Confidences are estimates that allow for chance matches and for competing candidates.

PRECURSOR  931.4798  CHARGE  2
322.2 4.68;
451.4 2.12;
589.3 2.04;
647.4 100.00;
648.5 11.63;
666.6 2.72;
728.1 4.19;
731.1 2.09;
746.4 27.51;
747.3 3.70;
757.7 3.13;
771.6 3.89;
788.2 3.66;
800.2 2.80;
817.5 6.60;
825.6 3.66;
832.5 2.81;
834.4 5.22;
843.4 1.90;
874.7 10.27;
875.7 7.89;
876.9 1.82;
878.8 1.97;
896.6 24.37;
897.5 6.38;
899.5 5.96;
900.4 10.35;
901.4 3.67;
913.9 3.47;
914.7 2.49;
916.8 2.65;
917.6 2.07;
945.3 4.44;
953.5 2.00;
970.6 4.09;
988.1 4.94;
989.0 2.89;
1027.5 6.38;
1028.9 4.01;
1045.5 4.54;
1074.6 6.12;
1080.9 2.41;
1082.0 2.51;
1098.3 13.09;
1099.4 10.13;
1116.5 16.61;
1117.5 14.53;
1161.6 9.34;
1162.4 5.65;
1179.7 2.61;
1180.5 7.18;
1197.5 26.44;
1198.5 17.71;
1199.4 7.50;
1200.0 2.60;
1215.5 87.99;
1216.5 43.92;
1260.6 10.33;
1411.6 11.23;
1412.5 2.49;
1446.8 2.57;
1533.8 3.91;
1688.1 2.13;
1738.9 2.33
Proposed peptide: TNISWVSEAGAVPVEFR (near certain)
Modifications: none | Molecular formula: C84H128N22O26 | Precursor mass error: +4.3 ppm | Explained intensity: 74% | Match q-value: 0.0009 | From protein: glutamine--tRNA ligase (Tb09.160.3730, Q38F32) | Residues: 517-533 | Taxon: Trypanosoma brucei
Marked peaks:
322.2  y(2)
451.4  y(3)
647.4  y(5)
648.5  y(5) iso1
746.4  y(6)
747.3  y(6) iso1
788.2  b(7)
817.5  y(7)
874.7  y(8)
899.5  b(8)-H2O
900.4  b(8)-NH3
901.4  b(8)-NH3 iso1
917.6  b(8)
970.6  b(9)-H2O
1027.5  b(10)-H2O
1045.5  b(10)
1074.6  y(10)
1116.5  b(11)
1117.5  b(11) iso1
1161.6  y(11)
1197.5  b(12)-H2O
1198.5  b(12)-H2O iso1
1215.5  b(12)
1216.5  b(12) iso1
1260.6  y(12)
1411.6  b(14)
1412.5  b(14) iso1
1446.8  y(13)
1533.8  y(14)

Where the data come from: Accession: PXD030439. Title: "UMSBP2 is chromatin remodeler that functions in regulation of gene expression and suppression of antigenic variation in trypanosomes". Organism of origin: Trypanosoma brucei. The study examines whether the Trypanosoma brucei zinc-finger protein UMSBP2 acts as a chromatin remodeler. Proteins binding UMSBP2 were captured from cell lysate on an affinity column carrying UMSBP2, eluted with high salt, separated by SDS-PAGE, and gel bands were identified by LC-MS/MS. Recorded for this sample: material: cell lysate; treatment: affinity pull-down with TbUMSBP2 bait; extract: high-salt eluate, SDS-PAGE gel band, tryptic digest. Digestion protease: trypsin. Instrument = LTQ Orbitrap; fragmentation = CID. Fragment m/z values are accurate only to about 0.5.